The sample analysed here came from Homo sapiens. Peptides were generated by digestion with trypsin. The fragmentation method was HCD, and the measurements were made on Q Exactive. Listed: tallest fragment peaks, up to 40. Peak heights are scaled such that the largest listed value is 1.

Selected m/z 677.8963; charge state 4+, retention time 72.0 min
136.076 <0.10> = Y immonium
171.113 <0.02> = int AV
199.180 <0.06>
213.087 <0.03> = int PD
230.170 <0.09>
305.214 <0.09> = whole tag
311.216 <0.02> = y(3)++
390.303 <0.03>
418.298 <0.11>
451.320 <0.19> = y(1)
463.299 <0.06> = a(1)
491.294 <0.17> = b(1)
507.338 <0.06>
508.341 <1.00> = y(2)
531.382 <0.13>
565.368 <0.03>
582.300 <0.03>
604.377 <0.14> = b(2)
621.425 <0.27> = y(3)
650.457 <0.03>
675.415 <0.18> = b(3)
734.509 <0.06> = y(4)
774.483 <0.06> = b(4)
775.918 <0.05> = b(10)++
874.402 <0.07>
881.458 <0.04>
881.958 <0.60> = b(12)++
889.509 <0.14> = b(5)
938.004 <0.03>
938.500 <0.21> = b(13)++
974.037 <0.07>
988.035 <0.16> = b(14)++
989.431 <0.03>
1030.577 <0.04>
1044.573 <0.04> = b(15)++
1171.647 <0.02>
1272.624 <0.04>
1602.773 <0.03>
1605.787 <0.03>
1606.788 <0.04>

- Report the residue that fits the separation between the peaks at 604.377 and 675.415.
  Taking the difference yields 71.038, in agreement with alanine (A), residue mass 71.037.

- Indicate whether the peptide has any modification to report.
  Yes - a TMTpro tag on the N-terminus and a TMTpro tag on K18.

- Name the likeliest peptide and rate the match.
  (+304.21)-WLAVDYENVRPDIVLLGK(+304.21), probability 99%

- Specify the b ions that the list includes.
  b1, b2, b3, b4, b5, b10, b12, b13, b14 and b15.